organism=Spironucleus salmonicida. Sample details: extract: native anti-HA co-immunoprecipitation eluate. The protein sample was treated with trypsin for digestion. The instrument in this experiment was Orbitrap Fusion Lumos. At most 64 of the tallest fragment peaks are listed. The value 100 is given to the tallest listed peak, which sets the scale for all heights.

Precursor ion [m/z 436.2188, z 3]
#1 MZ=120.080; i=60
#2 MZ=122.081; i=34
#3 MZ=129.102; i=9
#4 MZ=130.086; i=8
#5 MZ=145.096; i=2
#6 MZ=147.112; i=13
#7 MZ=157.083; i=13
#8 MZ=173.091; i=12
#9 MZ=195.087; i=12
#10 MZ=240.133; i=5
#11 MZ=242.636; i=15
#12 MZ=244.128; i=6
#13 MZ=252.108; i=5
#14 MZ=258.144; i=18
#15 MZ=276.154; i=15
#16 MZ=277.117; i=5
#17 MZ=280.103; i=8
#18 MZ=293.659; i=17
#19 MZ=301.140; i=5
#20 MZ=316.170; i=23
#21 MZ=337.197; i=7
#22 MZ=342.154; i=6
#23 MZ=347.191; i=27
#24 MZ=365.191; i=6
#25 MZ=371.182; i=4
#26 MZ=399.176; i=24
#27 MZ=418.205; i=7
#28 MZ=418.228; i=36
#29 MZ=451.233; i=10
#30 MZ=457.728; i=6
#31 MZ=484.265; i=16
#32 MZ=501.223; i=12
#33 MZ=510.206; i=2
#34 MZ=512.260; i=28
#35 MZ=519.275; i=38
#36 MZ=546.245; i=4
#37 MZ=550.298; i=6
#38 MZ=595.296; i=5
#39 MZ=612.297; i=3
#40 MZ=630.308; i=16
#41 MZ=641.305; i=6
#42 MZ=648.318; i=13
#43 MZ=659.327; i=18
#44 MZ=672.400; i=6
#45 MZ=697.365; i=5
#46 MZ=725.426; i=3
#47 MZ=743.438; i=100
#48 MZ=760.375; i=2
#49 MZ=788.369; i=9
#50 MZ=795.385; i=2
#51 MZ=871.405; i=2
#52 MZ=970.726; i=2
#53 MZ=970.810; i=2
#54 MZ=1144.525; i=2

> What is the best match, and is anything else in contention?
FGHGIFETAAEK
Confidence: near certain, 99%
Could also be: none in contention

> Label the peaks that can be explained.
120.080 is Imm-F; 519.275 is y5; 418.228 is y4; 512.260 is b5; 347.191 is y3; 399.176 is b4; 258.144 is y2-H2O; 659.327 is b6; 484.265 is a5; 630.308 is y6-H2O; 276.154 is y2; 147.112 is y1; 648.318 is y6; 195.087 is internal GH; 173.091 is internal TA; 129.102 is y1-H2O; 788.369 is b7; 130.086 is y1-NH3; 365.191 is internal GHGI; 244.128 is internal TAA; 342.154 is b3; 277.117 is internal FE; 252.108 is internal GHG; 371.182 is a4; 760.375 is a7; 145.096 is internal TA-CO; 871.405 is b8-H2O; 795.385 is y7